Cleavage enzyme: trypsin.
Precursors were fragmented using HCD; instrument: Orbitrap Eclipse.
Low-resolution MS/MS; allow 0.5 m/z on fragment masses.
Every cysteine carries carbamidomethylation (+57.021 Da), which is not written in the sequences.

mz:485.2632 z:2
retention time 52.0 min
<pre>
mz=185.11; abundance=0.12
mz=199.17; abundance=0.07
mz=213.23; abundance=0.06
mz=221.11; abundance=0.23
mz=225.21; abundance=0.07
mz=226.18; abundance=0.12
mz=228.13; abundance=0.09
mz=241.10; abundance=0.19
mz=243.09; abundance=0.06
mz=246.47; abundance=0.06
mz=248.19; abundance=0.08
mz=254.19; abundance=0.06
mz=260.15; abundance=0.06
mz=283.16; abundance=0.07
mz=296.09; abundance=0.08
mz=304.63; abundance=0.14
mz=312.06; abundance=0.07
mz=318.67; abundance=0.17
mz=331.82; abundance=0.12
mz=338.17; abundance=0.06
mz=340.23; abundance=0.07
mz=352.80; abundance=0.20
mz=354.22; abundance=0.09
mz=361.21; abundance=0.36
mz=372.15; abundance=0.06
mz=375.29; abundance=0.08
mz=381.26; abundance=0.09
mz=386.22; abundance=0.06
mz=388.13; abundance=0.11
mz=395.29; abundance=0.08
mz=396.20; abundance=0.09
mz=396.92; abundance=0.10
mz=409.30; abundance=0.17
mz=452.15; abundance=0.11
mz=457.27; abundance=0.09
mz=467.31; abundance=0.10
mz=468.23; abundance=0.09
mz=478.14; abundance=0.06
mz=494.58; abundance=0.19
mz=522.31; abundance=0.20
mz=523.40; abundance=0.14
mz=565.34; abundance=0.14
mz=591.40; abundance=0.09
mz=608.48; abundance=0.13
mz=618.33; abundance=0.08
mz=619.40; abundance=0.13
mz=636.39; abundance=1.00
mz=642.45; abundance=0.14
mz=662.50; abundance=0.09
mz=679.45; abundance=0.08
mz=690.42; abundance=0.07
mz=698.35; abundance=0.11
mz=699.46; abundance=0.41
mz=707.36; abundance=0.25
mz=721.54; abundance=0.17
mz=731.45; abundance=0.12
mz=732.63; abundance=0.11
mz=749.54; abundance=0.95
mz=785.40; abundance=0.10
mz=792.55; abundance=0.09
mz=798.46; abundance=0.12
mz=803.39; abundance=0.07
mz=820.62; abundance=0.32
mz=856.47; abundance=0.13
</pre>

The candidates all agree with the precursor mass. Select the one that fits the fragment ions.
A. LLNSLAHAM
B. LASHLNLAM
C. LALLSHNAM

Answer: B

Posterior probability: 0.99
Fragment annotation: {"b2": 185.11, "y2": 221.11, "b3-H2O": 254.19, "b7++": 375.29, "a4": 381.26, "b4": 409.30, "b5": 522.31, "b6-H2O": 618.33, "b6-NH3": 619.40, "b6": 636.39, "y6": 698.35, "b7-H2O": 731.45, "b7": 749.54, "y7": 785.40, "a8": 792.55, "b8-NH3": 803.39, "b8": 820.62, "y8": 856.47}